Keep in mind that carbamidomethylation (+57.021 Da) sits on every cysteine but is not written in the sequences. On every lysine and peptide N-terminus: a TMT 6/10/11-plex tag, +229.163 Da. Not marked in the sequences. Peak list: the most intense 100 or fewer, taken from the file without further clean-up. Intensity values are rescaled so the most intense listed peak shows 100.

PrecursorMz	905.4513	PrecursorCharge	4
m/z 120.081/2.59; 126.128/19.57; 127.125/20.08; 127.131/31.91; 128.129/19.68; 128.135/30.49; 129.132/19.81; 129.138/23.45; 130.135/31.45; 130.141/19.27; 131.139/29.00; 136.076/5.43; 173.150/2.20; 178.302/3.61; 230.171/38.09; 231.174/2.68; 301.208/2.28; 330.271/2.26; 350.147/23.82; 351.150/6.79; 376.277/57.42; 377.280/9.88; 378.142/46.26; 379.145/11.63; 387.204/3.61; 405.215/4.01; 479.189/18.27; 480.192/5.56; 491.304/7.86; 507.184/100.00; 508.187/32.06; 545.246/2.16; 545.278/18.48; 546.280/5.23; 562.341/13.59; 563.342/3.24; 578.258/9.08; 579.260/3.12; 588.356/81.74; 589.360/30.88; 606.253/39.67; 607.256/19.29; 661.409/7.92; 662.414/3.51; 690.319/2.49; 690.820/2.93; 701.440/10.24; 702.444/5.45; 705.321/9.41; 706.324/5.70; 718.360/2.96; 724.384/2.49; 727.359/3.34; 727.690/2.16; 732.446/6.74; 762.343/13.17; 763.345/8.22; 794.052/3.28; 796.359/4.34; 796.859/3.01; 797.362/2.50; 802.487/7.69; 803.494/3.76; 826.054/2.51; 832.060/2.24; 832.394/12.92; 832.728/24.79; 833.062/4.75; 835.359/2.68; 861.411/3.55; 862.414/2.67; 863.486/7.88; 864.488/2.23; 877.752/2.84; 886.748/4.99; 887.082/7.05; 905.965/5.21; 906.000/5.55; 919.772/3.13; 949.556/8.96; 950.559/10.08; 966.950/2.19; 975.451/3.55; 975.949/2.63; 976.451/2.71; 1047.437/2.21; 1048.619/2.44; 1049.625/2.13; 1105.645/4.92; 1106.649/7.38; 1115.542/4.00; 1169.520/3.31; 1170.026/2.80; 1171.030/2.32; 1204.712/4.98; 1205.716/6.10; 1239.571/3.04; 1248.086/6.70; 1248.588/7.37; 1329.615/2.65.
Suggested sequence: AEDAREEGYEPDKTEAEDYVMAVADK
Match confidence: 90%
Modified residues: only the fixed ones
Molecular formula: C147[13C]12H247N34[15N]3O56S
Calculated monoisotopic mass: 3617.7652 Da
Precursor error: +3.0 ppm
Share of listed intensity explained: 39%
Bonds covered: 11 of 25
Source protein: Microtubule-associated protein 1B (Map1b, P14873)
Explained peaks:
126.13 → reporter ion
127.13 → reporter ion
127.13 → reporter ion
128.13 → reporter ion
128.14 → reporter ion
129.13 → reporter ion
129.14 → reporter ion
130.14 → reporter ion
130.14 → reporter ion
131.14 → reporter ion
136.08 → imm Y
230.17 → tag ion
231.17 → tag ion isotope
301.21 → b1
376.28 → y1
377.28 → y1 isotope
491.30 → y2
545.28 → b3
546.28 → b3 isotope
562.34 → y3
563.34 → y3 isotope
661.41 → y4
662.41 → y4 isotope
690.32 → b10^2+
690.82 → b10^2+ isotope
732.45 → y5
796.36 → b12^2+
796.86 → b12^2+ isotope
797.36 → b12^2+ 2nd isotope
832.06 → b18^3+
863.49 → y6
864.49 → y6 isotope

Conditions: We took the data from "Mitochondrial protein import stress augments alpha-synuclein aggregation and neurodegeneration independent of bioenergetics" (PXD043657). Taxonomy: Mus musculus. The sample: material: spinal cord, Triton X-100 insoluble fraction; extract: 0.5% Triton X-100 insoluble fraction. The sample was digested using trypsin. Acquisition instrument: Orbitrap Fusion Lumos.